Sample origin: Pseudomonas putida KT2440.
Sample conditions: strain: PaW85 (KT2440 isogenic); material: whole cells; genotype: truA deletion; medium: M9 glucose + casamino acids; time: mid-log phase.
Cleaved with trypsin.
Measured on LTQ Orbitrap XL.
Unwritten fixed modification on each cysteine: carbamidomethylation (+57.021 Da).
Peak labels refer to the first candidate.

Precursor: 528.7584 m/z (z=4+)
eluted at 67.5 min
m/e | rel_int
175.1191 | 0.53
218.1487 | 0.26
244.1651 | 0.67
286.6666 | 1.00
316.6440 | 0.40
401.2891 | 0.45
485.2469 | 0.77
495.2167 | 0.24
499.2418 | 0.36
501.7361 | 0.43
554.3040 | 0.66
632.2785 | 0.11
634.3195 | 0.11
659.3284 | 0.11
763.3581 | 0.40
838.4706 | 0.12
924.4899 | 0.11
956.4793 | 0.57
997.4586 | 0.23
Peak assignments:
175.12 → y1
316.64 → b5²⁺
495.22 → b4
499.24 → y8²⁺
501.74 → b8²⁺
632.28 → b5
634.32 → y5
763.36 → y6
997.46 → y8
Leading candidate: HLDEHLEQLPHEDEKSR (0.45); or HLDEHLEQIPHEDEKSR (0.45)
Neutral mass: 2111.004 Da